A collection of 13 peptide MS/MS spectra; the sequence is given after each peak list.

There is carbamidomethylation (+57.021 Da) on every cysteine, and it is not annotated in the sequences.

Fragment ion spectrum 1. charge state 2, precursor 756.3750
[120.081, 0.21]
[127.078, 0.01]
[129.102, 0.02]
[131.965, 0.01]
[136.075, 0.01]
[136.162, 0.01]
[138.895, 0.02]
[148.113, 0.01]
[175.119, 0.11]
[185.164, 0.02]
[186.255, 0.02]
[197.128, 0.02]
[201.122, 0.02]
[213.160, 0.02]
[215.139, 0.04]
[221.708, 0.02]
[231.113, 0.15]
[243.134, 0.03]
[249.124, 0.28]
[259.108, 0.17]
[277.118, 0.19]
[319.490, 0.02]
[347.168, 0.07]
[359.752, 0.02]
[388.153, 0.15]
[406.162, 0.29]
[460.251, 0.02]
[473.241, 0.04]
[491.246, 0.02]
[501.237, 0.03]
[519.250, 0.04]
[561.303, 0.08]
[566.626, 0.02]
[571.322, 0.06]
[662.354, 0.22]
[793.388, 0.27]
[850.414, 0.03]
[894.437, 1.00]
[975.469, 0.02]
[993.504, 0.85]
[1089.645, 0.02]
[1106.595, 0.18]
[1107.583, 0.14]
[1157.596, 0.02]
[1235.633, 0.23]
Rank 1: EFEIVTMTTLGDR
Confidence: secure
Modifications: none
Explained intensity: 87%
Bonds covered: 10 of 12
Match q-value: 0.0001
Assigned peaks:
- 120.081: imm(F)
- 175.119: y1
- 185.164: int. IV-CO
- 197.128: int. TL-H2O
- 201.122: int. VT
- 213.160: int. IV
- 215.139: int. TL
- 243.134: int. EI
- 249.124: a2
- 259.108: b2-H2O
- 277.118: b2
- 347.168: y3
- 388.153: b3-H2O
- 406.162: b3
- 460.251: y4
- 501.237: b4-H2O
- 519.250: b4
- 561.303: y5
- 662.354: y6
- 793.388: y7
- 850.414: b7
- 894.437: y8
- 993.504: y9
- 1106.595: y10
- 1235.633: y11

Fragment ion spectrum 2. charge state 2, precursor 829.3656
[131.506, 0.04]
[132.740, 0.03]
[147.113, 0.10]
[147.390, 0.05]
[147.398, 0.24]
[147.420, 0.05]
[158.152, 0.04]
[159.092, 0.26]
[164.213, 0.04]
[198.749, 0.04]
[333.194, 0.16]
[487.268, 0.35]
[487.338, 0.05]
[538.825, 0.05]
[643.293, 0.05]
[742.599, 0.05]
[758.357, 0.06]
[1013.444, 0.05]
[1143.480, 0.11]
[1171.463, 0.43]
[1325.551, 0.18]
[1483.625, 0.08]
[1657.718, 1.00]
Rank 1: AEGDYRDNYSPGWK
Confidence: probable
Modifications: none
Explained intensity: 72%
Bonds covered: 4 of 13
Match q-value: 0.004
Assigned peaks:
- 147.113: y1
- 159.092: imm(W)
- 333.194: y2
- 487.268: y4
- 643.293: y10 2+
- 1171.463: b10
- 1325.551: b12
- 1657.718: precursor

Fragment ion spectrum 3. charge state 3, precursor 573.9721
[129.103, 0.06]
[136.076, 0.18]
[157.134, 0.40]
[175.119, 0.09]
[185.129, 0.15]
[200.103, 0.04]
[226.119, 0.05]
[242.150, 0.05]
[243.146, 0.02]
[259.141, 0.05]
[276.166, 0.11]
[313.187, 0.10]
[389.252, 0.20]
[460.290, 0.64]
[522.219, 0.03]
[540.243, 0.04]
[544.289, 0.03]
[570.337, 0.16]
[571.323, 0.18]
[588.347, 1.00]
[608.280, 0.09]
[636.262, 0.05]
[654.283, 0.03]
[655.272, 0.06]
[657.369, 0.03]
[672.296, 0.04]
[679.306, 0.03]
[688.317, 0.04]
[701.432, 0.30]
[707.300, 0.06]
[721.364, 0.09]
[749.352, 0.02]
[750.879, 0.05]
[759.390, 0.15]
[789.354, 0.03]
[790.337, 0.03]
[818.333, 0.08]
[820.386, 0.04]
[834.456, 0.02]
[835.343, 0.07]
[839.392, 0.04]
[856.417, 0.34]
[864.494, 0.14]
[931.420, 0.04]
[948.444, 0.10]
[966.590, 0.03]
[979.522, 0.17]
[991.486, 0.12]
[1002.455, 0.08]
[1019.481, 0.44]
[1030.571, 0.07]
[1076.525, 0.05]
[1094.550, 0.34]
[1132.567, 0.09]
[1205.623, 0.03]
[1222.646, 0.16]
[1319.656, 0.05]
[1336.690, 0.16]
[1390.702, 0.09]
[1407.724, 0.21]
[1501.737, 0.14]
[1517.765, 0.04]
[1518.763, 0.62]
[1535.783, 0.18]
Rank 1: ALQANKDDYLQALTR
Confidence: secure
Modifications: none
Explained intensity: 83%
Bonds covered: 13 of 14
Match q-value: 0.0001
Assigned peaks:
- 136.076: imm(Y)
- 157.134: a2
- 175.119: y1
- 185.129: b2
- 200.103: int. QA
- 242.150: int. LQ
- 243.146: int. NK
- 259.141: y2-NH3
- 276.166: y2
- 313.187: b3
- 389.252: y3
- 460.290: y4
- 522.219: int. KDDY
- 570.337: y5-H2O
- 571.323: y5-NH3
- 588.347: y5
- 701.432: y6
- 759.390: y13-H2O 2+
- 839.392: b8-NH3
- 856.417: b8
- 864.494: y7
- 979.522: y8
- 991.486: a9
- 1002.455: b9-NH3
- 1019.481: b9
- 1094.550: y9
- 1132.567: b10
- 1205.623: y10-NH3
- 1222.646: y10
- 1319.656: y11-NH3
- 1336.690: y11
- 1390.702: y12-NH3
- 1407.724: y12
- 1517.765: y13-H2O
- 1518.763: y13-NH3
- 1535.783: y13

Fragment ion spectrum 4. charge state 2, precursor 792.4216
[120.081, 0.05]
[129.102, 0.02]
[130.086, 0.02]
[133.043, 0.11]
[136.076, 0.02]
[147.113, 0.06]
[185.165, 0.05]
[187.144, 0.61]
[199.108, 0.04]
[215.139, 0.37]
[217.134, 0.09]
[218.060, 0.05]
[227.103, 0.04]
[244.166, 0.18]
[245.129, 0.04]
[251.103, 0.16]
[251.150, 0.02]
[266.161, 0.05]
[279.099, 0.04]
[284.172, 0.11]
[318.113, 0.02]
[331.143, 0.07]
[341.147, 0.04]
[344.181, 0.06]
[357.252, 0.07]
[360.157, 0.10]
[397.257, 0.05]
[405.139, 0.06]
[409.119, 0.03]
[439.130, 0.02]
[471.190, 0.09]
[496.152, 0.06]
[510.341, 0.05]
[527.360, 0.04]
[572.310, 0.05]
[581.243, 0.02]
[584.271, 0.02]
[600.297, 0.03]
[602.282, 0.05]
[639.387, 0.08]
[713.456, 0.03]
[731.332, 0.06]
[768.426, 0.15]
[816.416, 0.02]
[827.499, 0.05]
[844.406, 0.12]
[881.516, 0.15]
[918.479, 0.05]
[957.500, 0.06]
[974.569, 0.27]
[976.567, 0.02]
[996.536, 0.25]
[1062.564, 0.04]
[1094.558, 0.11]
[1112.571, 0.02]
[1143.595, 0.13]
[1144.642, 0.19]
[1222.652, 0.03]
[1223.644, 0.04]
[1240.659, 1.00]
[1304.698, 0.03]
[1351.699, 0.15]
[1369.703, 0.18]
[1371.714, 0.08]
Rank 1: TLEPFDLEELLHK
Confidence: secure
Modifications: none
Explained intensity: 62%
Bonds covered: 11 of 12
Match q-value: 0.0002
Assigned peaks:
- 120.081: imm(F)
- 129.102: y1-H2O
- 130.086: y1-NH3
- 147.113: y1
- 187.144: a2
- 199.108: int. EP-CO
- 215.139: b2
- 217.134: int. PF-CO
- 227.103: int. EP
- 245.129: int. PF
- 251.150: int. LH
- 266.161: y2-H2O
- 284.172: y2
- 344.181: b3
- 360.157: int. PFD
- 397.257: y3
- 510.341: y4
- 572.310: y9 2+
- 602.282: int. PFDLE
- 639.387: y5
- 768.426: y6
- 816.416: b7
- 881.516: y7
- 996.536: y8
- 1222.652: y10-H2O
- 1223.644: y10-NH3
- 1240.659: y10
- 1351.699: y11-H2O
- 1369.703: y11

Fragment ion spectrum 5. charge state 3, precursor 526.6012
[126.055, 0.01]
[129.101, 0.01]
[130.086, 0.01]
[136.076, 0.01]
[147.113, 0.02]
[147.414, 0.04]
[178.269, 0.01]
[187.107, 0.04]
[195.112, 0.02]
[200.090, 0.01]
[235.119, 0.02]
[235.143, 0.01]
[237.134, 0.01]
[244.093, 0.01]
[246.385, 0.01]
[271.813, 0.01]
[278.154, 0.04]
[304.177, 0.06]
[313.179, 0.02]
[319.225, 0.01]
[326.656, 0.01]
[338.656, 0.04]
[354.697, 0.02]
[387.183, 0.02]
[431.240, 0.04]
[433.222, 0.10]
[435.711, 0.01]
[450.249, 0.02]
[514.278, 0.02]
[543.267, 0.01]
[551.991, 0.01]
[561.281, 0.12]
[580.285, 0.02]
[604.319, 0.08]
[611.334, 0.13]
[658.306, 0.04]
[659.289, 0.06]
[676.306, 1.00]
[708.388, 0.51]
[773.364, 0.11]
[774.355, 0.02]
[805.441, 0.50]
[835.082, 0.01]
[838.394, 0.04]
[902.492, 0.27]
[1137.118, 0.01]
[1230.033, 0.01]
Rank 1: RFEQDPPPPHVMK
Confidence: secure
Modifications: none
Explained intensity: 85%
Bonds covered: 10 of 12
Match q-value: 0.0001
Assigned peaks:
- 129.101: y1-H2O
- 130.086: y1-NH3
- 147.113: y1
- 195.112: int. PP
- 235.119: int. PH
- 237.134: int. HV
- 244.093: int. QD
- 278.154: y2
- 304.177: b2
- 338.656: b5 2+
- 354.697: y6 2+
- 387.183: b6 2+
- 431.240: int. PPHV
- 433.222: b3
- 435.711: b7 2+
- 514.278: y4
- 543.267: b4-H2O
- 561.281: b4
- 611.334: y5
- 676.306: b5
- 708.388: y6
- 773.364: b6
- 805.441: y7
- 902.492: y8

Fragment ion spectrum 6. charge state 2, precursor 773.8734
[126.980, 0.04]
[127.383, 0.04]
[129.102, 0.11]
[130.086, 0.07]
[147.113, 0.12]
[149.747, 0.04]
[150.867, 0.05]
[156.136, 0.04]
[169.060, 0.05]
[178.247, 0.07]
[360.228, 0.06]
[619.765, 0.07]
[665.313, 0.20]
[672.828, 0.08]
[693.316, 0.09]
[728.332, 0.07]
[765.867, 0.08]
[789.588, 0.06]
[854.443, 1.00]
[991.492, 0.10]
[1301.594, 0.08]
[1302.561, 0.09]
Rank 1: ANQQNHPFYSGGVK
Confidence: probable
Modifications: none
Explained intensity: 72%
Bonds covered: 4 of 13
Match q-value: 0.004
Assigned peaks:
- 129.102: y1-H2O
- 130.086: y1-NH3
- 147.113: y1
- 169.060: b2-NH3
- 360.228: y4
- 665.313: a6
- 672.828: y12-NH3 2+
- 693.316: b6
- 854.443: y8
- 991.492: y9

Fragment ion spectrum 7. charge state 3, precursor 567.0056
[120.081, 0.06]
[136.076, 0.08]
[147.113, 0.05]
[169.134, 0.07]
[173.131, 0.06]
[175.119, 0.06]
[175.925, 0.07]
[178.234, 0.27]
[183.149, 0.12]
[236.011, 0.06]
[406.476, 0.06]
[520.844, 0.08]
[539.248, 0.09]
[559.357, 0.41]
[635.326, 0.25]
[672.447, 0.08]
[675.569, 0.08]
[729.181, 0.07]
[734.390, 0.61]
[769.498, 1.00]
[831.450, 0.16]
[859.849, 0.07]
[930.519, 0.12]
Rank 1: NAQHAIVPVPIGTIIR
Confidence: probable
Modifications: none
Explained intensity: 68%
Bonds covered: 7 of 15
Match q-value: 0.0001
Assigned peaks:
- 175.119: y1
- 559.357: y5
- 635.326: b6
- 672.447: y6
- 734.390: b7
- 769.498: y7
- 831.450: b8
- 930.519: b9

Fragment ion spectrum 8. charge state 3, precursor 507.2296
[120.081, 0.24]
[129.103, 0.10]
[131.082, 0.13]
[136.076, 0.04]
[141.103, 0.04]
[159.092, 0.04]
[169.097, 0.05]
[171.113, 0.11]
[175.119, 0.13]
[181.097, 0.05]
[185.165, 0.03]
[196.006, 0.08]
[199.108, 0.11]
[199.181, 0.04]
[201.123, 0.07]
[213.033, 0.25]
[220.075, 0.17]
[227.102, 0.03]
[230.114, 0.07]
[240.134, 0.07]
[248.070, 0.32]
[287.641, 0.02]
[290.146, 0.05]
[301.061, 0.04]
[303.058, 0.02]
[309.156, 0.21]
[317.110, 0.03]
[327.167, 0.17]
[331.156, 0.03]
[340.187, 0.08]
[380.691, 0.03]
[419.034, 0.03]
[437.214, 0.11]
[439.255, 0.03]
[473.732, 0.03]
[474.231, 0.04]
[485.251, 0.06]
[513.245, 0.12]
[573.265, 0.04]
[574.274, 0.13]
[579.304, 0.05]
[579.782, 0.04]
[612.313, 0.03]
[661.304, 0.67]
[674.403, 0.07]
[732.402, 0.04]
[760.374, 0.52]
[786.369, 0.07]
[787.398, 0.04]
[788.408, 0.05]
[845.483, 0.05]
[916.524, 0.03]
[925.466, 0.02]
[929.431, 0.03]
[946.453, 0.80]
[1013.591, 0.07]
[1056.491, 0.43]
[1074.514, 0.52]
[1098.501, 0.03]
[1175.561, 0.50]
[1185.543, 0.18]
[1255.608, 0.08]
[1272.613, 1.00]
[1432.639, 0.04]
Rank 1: SCPTQWVSHFDR
Confidence: secure
Modifications: only the fixed ones
Explained intensity: 72%
Bonds covered: 11 of 11
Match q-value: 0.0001
Assigned peaks:
- 120.081: imm(F)
- 159.092: imm(W)
- 171.113: int. PT-CO
- 175.119: y1
- 181.097: int. PT-H2O
- 199.108: int. PT
- 220.075: a2
- 230.114: int. TQ
- 248.070: b2
- 287.641: y4 2+
- 290.146: y2
- 309.156: int. PTQ-H2O
- 327.167: int. PTQ
- 331.156: y5 2+
- 380.691: y6 2+
- 437.214: y3
- 473.732: y7 2+
- 474.231: y7 2+ isotope
- 513.245: int. PTQW
- 574.274: y4
- 612.313: int. PTQWV
- 661.304: y5
- 760.374: y6
- 929.431: y7-NH3
- 946.453: y7
- 1074.514: y8
- 1175.561: y9
- 1272.613: y10
- 1432.639: y11

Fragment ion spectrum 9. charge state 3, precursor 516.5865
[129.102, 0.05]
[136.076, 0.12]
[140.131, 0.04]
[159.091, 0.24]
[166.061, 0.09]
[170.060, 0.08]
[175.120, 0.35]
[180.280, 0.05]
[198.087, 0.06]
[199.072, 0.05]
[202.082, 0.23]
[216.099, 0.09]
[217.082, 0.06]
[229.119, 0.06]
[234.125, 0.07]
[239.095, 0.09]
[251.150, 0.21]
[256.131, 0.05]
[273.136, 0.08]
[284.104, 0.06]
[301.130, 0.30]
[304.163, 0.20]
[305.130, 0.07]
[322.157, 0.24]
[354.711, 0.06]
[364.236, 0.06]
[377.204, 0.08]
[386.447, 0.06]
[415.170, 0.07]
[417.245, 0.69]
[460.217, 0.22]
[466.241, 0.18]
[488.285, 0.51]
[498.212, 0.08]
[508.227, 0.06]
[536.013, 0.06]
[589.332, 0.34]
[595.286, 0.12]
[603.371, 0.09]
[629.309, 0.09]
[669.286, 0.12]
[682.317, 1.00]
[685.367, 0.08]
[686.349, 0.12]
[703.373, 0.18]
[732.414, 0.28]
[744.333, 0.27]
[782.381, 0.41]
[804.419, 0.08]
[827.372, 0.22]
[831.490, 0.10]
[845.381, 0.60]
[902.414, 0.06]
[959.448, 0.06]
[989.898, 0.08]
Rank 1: YHNTLDTNTALER
Confidence: secure
Modifications: none
Explained intensity: 53%
Bonds covered: 10 of 12
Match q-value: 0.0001
Assigned peaks:
- 136.076: imm(Y)
- 175.120: y1
- 198.087: int. NT-H2O
- 199.072: int. DT-H2O
- 216.099: int. NT
- 217.082: int. DT
- 229.119: int. LD
- 273.136: a2
- 301.130: b2
- 304.163: y2
- 415.170: b3
- 417.245: y3
- 466.241: int. HNTL
- 488.285: y4
- 498.212: b4-H2O
- 589.332: y5
- 629.309: b5
- 685.367: y6-H2O
- 686.349: y6-NH3
- 703.373: y6
- 744.333: b6
- 804.419: y7
- 827.372: b7-H2O
- 845.381: b7
- 902.414: y8-NH3

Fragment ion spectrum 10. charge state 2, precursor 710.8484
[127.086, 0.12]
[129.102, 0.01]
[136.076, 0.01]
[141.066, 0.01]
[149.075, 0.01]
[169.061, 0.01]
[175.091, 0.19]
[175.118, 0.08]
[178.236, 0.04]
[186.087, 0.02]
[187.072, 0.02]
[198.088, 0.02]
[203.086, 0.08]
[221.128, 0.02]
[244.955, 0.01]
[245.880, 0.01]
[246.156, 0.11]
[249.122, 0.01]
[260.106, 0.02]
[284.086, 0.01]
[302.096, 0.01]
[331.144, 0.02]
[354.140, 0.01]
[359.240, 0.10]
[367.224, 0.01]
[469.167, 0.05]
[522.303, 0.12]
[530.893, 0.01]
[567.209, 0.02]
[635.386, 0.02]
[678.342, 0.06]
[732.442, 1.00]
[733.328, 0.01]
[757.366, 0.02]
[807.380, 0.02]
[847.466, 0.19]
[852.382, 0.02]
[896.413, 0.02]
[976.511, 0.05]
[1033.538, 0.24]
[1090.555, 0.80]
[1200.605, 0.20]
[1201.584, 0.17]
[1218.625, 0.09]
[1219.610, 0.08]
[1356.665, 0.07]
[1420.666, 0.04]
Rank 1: AMQGGEDPLYIAR
Confidence: secure
Modifications: none
Explained intensity: 81%
Bonds covered: 11 of 12
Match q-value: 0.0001
Assigned peaks:
- 136.076: imm(Y)
- 169.061: int. GE-H2O
- 175.091: a2
- 175.118: y1
- 186.087: int. QG
- 187.072: int. GE
- 203.086: b2
- 246.156: y2
- 260.106: int. MQ
- 284.086: int. GED-H2O
- 302.096: int. GED
- 331.144: b3
- 359.240: y3
- 522.303: y4
- 635.386: y5
- 732.442: y6
- 847.466: y7
- 976.511: y8
- 1033.538: y9
- 1090.555: y10
- 1200.605: y11-H2O
- 1201.584: y11-NH3

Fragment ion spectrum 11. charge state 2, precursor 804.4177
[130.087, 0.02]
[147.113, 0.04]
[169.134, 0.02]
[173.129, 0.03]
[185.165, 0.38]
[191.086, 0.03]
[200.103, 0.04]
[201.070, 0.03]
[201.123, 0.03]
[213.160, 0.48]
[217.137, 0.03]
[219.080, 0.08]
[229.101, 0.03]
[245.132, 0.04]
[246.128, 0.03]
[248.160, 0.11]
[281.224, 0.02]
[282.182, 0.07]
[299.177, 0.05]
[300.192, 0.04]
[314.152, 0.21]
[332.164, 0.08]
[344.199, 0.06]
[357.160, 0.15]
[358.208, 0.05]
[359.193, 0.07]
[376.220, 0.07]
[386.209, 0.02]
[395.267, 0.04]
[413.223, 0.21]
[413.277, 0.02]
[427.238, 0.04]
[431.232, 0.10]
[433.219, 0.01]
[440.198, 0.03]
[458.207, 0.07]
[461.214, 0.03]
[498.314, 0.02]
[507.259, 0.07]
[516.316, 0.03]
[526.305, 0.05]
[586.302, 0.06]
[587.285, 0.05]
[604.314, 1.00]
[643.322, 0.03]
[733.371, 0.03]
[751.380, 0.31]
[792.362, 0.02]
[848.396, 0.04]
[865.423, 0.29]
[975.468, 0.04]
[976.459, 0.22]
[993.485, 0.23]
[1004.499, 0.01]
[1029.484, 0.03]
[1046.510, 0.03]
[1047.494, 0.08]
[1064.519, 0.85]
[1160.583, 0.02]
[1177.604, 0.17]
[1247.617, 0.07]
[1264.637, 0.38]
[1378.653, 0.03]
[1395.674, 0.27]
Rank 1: VLMSIAQNFPMQTK
Confidence: secure
Modifications: none
Explained intensity: 93%
Bonds covered: 12 of 13
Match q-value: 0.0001
Assigned peaks:
- 130.087: y1-NH3
- 147.113: y1
- 173.129: int. SI-CO
- 185.165: a2
- 191.086: int. MS-CO
- 200.103: int. AQ
- 201.070: int. MS-H2O
- 201.123: int. SI
- 213.160: b2
- 217.137: int. LM-CO
- 219.080: int. MS
- 229.101: int. PM
- 245.132: int. LM
- 248.160: y2
- 314.152: int. LMS-H2O
- 332.164: int. LMS
- 344.199: b3
- 357.160: int. PMQ
- 358.208: y3-H2O
- 359.193: y3-NH3
- 376.220: y3
- 413.223: b4-H2O
- 431.232: b4
- 433.219: y7 2+
- 458.207: int. PMQT
- 461.214: int. AQNF
- 507.259: y4
- 526.305: b5-H2O
- 586.302: y5-H2O
- 587.285: y5-NH3
- 604.314: y5
- 733.371: y6-H2O
- 751.380: y6
- 848.396: y7-NH3
- 865.423: y7
- 975.468: y8-H2O
- 976.459: y8-NH3
- 993.485: y8
- 1046.510: y9-H2O
- 1047.494: y9-NH3
- 1064.519: y9
- 1160.583: y10-NH3
- 1177.604: y10
- 1247.617: y11-NH3
- 1264.637: y11
- 1378.653: y12-NH3
- 1395.674: y12

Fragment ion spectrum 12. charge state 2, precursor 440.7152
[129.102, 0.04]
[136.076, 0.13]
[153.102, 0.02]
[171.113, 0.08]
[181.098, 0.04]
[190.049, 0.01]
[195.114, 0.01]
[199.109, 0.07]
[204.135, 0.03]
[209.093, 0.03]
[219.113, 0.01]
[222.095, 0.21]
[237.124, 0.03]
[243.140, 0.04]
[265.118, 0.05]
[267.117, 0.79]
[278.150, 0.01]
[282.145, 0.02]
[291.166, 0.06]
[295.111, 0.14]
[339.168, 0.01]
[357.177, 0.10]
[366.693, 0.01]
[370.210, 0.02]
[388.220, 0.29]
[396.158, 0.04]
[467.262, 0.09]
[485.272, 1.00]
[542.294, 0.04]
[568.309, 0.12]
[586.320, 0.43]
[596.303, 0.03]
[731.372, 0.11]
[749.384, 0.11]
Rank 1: MYTPPSGK
Confidence: secure
Modifications: none
Explained intensity: 89%
Bonds covered: 6 of 7
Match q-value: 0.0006
Assigned peaks:
- 129.102: y1-H2O
- 136.076: imm(Y)
- 171.113: int. TP-CO
- 181.098: int. TP-H2O
- 195.114: int. PP
- 199.109: int. TP
- 204.135: y2
- 237.124: int. YT-CO
- 243.140: y5 2+
- 265.118: int. YT
- 267.117: a2
- 282.145: int. PPS
- 291.166: y3
- 295.111: b2
- 339.168: int. PPSG
- 370.210: y4-H2O
- 388.220: y4
- 396.158: b3
- 467.262: y5-H2O
- 485.272: y5
- 568.309: y6-H2O
- 586.320: y6
- 731.372: y7-H2O
- 749.384: y7

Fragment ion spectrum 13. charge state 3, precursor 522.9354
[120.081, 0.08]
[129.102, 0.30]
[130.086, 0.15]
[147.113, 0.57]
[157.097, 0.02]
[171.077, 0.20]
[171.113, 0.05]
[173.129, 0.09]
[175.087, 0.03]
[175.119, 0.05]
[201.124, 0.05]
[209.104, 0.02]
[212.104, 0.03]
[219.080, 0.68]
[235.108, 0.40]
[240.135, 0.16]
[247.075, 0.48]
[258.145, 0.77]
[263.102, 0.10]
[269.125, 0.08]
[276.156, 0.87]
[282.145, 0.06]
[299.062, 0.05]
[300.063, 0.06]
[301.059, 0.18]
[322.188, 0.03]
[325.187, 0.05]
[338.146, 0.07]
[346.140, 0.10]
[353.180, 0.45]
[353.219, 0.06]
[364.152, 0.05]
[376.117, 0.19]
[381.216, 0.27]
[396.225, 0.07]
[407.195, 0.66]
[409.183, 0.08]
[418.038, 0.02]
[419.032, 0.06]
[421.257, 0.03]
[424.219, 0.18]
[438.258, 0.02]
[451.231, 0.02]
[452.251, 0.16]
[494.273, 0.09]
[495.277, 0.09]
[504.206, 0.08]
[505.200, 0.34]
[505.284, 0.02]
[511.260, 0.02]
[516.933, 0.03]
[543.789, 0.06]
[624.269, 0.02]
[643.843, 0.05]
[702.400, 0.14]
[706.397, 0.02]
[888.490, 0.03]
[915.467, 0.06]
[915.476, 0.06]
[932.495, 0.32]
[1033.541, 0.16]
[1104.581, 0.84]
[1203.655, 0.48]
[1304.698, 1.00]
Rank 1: DFTVATPEEFVRR
Confidence: secure
Modifications: none
Explained intensity: 32%
Bonds covered: 7 of 12
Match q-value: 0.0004
Assigned peaks:
- 120.081: imm(F)
- 175.119: y1
- 235.108: a2
- 263.102: b2
- 346.140: b3-H2O
- 364.152: b3
- 516.933: precursor-H2O 3+
- 543.789: y9-H2O 2+
- 643.843: y11-H2O 2+
- 706.397: y5
- 915.467: y7-NH3
- 932.495: y7
- 1033.541: y8
- 1104.581: y9
- 1203.655: y10
- 1304.698: y11

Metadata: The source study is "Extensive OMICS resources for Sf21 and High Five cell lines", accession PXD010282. The study's record names Spodoptera frugiperda and Trichoplusia ni. Digestion protease: trypsin. Where isotope peaks gave a fragment's charge, it was converted to its singly charged m/z.